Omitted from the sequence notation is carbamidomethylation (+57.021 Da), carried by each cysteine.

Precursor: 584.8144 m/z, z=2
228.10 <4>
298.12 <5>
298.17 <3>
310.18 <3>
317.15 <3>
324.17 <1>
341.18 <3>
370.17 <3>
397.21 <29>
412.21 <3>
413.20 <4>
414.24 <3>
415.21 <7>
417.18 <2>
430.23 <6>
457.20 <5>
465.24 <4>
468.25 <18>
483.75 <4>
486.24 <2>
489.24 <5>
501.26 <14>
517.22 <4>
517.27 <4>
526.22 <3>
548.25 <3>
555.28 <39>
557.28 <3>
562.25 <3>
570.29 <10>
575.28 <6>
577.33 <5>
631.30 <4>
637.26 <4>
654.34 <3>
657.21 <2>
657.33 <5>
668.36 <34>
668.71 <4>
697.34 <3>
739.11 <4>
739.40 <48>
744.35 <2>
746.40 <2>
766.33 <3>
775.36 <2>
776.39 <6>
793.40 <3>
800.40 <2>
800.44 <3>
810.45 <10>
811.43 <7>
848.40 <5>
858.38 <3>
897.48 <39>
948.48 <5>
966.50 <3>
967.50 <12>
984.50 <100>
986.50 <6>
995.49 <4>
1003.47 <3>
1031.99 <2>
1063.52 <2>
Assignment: AISSAALSASYK
P(correct): 99%
Other candidates: none
Mods: none
Precursor error: +0.6 ppm
Matched intensity: 65%
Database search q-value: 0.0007
From protein: Apolipoprotein B-100 (APOB, P04114)
Protein positions: 1841-1852
Organism: Homo sapiens
Specificity: one end was not made by the enzyme
Fragment ions:
* 984.50 = y(10)
* 739.40 = y(7)
* 555.28 = y(5)
* 897.48 = y(9)
* 668.36 = y(6)
* 397.21 = y(3)
* 468.25 = y(4)
* 501.26 = b(6)
* 810.45 = y(8)
* 430.23 = b(5)
* 483.75 = y(10)-H2O^2
* 341.18 = b(4)-H2O
* 966.50 = y(10)-H2O
* 310.18 = y(2)
* 317.15 = int. SSAA
* 793.40 = y(8)-NH3

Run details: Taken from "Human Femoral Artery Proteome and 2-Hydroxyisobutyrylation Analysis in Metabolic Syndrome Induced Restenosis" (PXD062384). The sample originates from Homo sapiens. Proteolysis was carried out with trypsin. Run on timsTOF Pro. These are deconvoluted peaks, so an ion of higher charge, the precursor included, can appear at its 1+ m/z.